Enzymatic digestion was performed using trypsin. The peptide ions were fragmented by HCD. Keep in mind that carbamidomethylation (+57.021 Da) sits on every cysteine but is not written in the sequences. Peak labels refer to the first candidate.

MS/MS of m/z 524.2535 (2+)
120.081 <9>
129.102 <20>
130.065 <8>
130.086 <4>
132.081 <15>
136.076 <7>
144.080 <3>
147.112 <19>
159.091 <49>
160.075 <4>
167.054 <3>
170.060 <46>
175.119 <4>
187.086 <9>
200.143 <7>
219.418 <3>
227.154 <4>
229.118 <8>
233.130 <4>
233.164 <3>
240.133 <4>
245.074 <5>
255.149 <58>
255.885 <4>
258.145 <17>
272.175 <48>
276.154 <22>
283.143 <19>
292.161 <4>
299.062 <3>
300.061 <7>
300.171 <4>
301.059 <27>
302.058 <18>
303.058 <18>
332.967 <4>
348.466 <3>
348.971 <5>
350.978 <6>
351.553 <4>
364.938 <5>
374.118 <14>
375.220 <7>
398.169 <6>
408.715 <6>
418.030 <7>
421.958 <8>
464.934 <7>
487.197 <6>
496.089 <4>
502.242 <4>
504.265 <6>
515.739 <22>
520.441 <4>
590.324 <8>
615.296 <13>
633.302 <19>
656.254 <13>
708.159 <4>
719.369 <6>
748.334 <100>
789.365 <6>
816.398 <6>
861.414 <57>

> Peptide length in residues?
Residues: 8.

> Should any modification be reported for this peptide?
No, nothing to report.

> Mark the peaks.
147.112,y1
276.154,y2
375.220,y3
504.265,y4
633.302,y5
748.334,y6
861.414,y7
300.171,b2
129.102,y1-H2O
130.086,y1-NH3
258.145,y2-H2O
615.296,y5-H2O
272.175,a2
515.739,p-NH3++
229.118,LD internal
245.074,DE internal
374.118,DEE internal
159.091,immonium W

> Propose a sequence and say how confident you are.
WLDEEVEK
Probability correct: 0.99

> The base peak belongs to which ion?
m/z 748.334 is identified as y6, representing the last 6 residues (DEEVEK), charge 1+.

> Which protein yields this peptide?
Kinesin-like protein KIF27 (KIF27, Q86VH2), residues 927 to 934.

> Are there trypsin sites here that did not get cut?
No, none.

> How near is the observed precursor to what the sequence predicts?
Theoretical m/z = 524.2533, thus error = +0.4 ppm.